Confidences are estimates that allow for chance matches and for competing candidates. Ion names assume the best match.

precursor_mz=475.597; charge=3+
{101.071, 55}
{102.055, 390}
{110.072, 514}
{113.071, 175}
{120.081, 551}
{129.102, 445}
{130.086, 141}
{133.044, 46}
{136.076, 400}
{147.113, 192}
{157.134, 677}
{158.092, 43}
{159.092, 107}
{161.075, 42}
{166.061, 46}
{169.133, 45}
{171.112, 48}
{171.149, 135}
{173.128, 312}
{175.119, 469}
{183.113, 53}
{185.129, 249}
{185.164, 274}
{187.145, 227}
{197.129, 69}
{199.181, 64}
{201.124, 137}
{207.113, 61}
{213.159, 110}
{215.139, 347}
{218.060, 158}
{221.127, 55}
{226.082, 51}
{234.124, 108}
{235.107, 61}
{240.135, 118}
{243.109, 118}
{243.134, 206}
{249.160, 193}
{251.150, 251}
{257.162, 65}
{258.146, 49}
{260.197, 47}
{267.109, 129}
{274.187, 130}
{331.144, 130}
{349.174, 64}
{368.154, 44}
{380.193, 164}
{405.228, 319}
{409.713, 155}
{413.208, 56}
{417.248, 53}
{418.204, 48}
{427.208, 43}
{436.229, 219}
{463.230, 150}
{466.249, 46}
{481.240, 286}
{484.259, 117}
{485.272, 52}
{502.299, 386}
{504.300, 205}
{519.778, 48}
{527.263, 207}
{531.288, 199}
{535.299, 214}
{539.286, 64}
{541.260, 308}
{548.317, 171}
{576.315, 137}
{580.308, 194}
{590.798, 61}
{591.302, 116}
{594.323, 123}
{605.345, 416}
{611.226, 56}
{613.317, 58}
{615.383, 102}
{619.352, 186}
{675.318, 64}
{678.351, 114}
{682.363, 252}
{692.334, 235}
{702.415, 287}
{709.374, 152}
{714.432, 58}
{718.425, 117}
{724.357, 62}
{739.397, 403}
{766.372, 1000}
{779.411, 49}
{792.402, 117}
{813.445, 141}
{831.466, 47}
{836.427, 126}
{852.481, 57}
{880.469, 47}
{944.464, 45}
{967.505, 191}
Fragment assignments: 147.113 y1 +K; 260.197 y2 +L; 502.299 y4 +NQ; 615.383 y5 +I; 702.415 y6 +S; 831.466 y7 +E; 251.150 b2 +IH; 380.193 b3 +E; 481.240 b4 +T; 594.323 b5 +I; 129.102 y1-H2O; 130.086 y1-NH3; 485.272 y4-NH3; 813.445 y7-H2O; 463.230 b4-H2O; 576.315 b5-H2O; 101.071 Q immonium; 102.055 E immonium; 110.072 H immonium
Suggested sequence: IHETIESINQLK (0.99)
Modified residues: none | Formula: C62H105N17O21 | Matched intensity: 23% | Bonds covered: 9 of 11 | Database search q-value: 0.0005

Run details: organism=Mus musculus. Sample details: strain: EMT6; tumor type: breast cancer; extract: membrane-enriched fraction. Peptides were produced with trypsin as the protease. MS/MS on Q Exactive, fragmentation by HCD.